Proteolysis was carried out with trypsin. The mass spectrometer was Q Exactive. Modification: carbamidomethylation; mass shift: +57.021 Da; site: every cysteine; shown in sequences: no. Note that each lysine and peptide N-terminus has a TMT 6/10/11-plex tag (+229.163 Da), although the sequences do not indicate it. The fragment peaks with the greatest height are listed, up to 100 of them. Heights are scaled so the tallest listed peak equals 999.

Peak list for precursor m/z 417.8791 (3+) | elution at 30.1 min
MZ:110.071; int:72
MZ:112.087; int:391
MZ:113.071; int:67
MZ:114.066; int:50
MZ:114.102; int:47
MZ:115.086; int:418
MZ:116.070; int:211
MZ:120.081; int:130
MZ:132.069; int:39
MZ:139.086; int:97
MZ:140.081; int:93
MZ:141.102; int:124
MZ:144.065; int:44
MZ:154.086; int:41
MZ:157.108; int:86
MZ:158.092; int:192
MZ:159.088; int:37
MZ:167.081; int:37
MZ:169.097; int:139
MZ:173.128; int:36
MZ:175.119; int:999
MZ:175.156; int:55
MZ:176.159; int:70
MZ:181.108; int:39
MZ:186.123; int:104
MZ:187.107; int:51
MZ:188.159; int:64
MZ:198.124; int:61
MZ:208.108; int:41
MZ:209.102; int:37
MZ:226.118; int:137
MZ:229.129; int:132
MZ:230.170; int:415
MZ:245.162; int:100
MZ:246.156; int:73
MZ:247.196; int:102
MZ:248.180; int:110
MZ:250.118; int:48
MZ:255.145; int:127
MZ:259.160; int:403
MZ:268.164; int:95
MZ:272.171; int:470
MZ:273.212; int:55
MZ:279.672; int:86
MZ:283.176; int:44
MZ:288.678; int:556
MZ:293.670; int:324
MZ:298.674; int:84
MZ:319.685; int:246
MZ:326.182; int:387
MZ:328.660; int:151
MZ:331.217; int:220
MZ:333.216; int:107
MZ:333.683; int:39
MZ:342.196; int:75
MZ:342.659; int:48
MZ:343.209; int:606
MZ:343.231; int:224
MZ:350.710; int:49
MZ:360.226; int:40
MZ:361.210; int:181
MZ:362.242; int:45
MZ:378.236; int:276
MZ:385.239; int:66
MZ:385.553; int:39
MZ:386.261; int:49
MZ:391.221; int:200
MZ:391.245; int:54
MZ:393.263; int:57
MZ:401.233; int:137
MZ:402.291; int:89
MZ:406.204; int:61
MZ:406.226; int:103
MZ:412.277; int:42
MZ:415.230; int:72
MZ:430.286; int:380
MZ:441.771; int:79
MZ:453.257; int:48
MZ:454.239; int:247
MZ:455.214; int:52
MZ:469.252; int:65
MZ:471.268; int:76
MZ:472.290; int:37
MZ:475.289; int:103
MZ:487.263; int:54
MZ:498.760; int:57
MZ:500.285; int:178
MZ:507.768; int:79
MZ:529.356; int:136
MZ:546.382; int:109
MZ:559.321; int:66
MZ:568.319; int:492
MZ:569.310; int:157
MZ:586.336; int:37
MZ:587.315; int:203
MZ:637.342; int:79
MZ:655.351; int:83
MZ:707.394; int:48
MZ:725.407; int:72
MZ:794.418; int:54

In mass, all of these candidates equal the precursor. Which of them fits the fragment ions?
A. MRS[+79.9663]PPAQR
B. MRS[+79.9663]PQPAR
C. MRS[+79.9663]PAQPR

The answer is B.

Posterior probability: 0.99
Peak annotations: 112.087 is immonium R-17; 157.108 is y1-18; 158.092 is y1-17; 175.119 is y1; 229.129 is y2-17; 230.170 is whole tag; 246.156 is y2; 259.160 is b2^2+; 293.670 is b3-98^2+; 326.182 is y3-17; 333.216 is a1; 342.196 is b4-98^2+; 342.659 is b3^2+; 343.209 is y3; 361.210 is b1; 406.226 is b5-98^2+; 453.257 is y4-18; 454.239 is y4-17; 455.214 is b5^2+; 471.268 is y4; 500.285 is b2-17; 568.319 is y5; 586.336 is b3-98; 637.342 is y6-98